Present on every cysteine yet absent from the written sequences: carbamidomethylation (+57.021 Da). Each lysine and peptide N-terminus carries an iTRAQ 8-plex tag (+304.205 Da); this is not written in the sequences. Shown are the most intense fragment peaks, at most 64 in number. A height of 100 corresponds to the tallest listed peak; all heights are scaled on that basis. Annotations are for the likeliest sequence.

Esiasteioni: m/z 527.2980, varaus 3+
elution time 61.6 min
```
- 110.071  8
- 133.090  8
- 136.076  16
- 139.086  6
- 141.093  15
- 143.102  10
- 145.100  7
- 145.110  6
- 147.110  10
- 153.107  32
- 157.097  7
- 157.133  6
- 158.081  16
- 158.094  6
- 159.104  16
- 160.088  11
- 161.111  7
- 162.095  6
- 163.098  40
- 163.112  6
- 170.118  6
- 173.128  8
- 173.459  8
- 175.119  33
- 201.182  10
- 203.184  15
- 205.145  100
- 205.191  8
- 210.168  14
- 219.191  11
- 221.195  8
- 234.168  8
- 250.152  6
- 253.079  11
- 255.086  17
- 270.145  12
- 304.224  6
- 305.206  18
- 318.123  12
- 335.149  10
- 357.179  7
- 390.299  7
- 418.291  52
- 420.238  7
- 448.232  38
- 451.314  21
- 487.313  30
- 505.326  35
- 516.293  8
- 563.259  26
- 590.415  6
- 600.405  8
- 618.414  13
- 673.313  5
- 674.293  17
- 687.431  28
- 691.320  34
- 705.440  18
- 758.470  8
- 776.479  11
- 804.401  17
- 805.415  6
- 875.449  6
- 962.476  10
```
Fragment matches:
175.119  y1+
335.149  y2+
448.232  y3+
563.259  y4+
691.320  y5+
804.401  y6+
875.449  y7+
962.476  y8+
418.291  b1+
505.326  b2+
618.414  b3+
705.440  b4+
776.479  b5+
158.094  y1-NH3+
318.123  y2-NH3+
673.313  y5-H2O+
674.293  y5-NH3+
487.313  b2-H2O+
600.405  b3-H2O+
687.431  b4-H2O+
758.470  b5-H2O+
390.299  a1+
590.415  a3+
357.179  internal-LQD
Best match: LSLSALQDLCR
Confidence: 0.99
Runners-up: -
Mods: only the fixed ones; Chemical formula: C60[13C]7H118N19[15N]O21S; Calculated monoisotopic mass: 1578.8706 Da; Matched intensity: 45%; Bonds covered: 10 of 10; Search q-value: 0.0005; Protein match: Troponin I, cardiac muscle (TNNI1, A0A8D0PVN4); Residues: 177-187; Precursor neutral mass: 1578.872 Da; Cleavage: one end was not made by the enzyme; Residues the ladder does not order: none

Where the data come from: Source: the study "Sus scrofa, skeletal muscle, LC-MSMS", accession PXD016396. This sample is of Sus scrofa domesticus origin. Conditions of this sample: run type: fraction series; strain: Duroc x Landrace x Large White crossbred; material: longissimus dorsi skeletal muscle; multiplexed diets: control (1.31% lysine), lysine deficiency (0.83% lysine), lysine rescue, pooled reference; fraction: 10. Cleaved with trypsin. Instrument: Orbitrap Fusion; fragmentation: HCD.